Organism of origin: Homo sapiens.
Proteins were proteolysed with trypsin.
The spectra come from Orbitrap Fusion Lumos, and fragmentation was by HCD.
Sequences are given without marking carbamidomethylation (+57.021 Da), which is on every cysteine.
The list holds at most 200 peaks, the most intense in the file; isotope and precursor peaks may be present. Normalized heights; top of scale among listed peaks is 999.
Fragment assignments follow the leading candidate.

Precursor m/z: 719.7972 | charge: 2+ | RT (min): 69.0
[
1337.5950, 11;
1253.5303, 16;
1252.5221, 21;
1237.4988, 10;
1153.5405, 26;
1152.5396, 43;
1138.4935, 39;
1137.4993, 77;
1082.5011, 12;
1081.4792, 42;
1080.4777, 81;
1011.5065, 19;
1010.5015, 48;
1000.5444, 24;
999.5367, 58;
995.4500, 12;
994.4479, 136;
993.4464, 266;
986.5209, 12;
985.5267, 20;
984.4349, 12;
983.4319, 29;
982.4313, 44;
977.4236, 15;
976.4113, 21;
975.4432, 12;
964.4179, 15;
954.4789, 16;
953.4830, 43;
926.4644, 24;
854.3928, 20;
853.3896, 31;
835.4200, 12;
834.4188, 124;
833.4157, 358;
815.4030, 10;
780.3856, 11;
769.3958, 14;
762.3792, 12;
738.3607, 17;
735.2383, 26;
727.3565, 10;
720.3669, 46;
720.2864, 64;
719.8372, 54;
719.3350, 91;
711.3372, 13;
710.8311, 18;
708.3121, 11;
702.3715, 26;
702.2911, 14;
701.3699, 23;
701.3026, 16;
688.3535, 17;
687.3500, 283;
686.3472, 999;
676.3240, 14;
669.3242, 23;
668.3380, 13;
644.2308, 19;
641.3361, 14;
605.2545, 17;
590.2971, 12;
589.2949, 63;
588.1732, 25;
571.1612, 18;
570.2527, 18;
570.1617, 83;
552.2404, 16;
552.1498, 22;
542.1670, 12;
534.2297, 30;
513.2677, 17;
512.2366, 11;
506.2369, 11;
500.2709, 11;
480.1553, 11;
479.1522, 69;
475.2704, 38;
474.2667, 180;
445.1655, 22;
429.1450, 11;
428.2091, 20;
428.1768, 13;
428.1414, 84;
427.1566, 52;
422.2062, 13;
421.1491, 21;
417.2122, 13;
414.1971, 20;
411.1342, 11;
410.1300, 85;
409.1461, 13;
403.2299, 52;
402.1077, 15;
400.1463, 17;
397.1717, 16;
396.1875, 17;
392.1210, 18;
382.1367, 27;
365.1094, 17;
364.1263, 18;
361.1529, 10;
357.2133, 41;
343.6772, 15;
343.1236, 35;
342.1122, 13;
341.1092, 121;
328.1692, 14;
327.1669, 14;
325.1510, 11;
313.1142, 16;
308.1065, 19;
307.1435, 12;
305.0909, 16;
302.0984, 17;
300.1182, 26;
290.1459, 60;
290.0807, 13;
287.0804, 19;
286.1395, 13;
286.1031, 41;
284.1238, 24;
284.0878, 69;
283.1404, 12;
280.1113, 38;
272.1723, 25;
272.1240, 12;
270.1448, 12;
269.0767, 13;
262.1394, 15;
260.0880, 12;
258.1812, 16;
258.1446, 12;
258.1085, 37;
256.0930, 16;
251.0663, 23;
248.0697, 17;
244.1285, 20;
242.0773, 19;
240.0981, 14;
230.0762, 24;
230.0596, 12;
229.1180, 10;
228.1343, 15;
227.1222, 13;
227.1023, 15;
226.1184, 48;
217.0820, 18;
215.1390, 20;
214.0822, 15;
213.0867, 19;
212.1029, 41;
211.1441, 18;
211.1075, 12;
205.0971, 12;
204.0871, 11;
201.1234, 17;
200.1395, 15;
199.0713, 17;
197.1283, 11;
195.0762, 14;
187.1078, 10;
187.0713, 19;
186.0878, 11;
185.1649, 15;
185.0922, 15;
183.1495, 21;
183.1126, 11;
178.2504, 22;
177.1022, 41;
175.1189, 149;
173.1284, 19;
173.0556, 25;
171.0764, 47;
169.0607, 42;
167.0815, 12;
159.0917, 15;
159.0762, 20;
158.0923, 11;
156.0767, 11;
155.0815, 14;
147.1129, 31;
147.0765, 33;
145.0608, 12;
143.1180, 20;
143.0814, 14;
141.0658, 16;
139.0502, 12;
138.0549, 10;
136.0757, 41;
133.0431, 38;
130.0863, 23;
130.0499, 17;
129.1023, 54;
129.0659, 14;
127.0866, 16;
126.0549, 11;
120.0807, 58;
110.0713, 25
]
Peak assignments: y1 +R (175.1189) | y2 +D (290.1459) | y3 +L (403.2299) | y4 +A (474.2667) | y5 +D (589.2949) | y6 +P (686.3472) | y6²⁺ (343.6772) | y7 +F (833.4157) | y7²⁺ (417.2122) | y8 +C (993.4464) | y9 +S (1080.4777) | y10 +G (1137.4993) | y11 +D (1252.5221) | b2 +EG (187.0713) | b3 +D (302.0984) | y1-NH3 (158.0923) | y6-H2O (668.3380) | y6-NH3 (669.3242) | y7-H2O (815.4030) | y8-H2O (975.4432) | y8-NH3 (976.4113) | b2-H2O (169.0607) | b3-H2O (284.0878) | b4-H2O (341.1092) | b5-H2O (428.1414) | b6-H2O (588.1732) | b7-H2O (735.2383) | a2 (159.0762) | internal GS (145.0608) | internal GD (173.0556) | internal PD-CO (185.0922) | internal LD-CO (201.1234) | internal PD (213.0867) | internal LD (229.1180) | internal SC-H2O (230.0596) | internal GDG (230.0762) | internal DGS-H2O (242.0773) | internal SC (248.0697) | internal DGS (260.0880) | internal CF-CO (280.1113) | internal PDA (284.1238) | internal GSC-H2O (287.0804) | internal GSC (305.0909) | internal CF (308.1065) | internal PDALD (512.2366) | F immonium (120.0807) | C(cam) immonium (133.0431) | b4-H2O M+1 (342.1122) | b5-H2O M+1 (429.1450) | y4 M+1 (475.2704) | y5 M+1 (590.2971) | y6 M+1 (687.3500) | y6 M+2 (688.3535) | y7 M+1 (834.4188) | y7 M+2 (835.4200) | y8 M+1 (994.4479) | y8 M+2 (995.4500) | y9 M+1 (1081.4792) | y10 M+1 (1138.4935) | y11 M+1 (1253.5303)
Likeliest peptide: EGDGSCFPDALDR
Certainty: almost certain, 99%
Modified residues: only the fixed ones
Elemental formula: C58H87N17O24S
Share of listed intensity explained: 56%
Bond coverage: 11 of 12
Protein's organism: Homo sapiens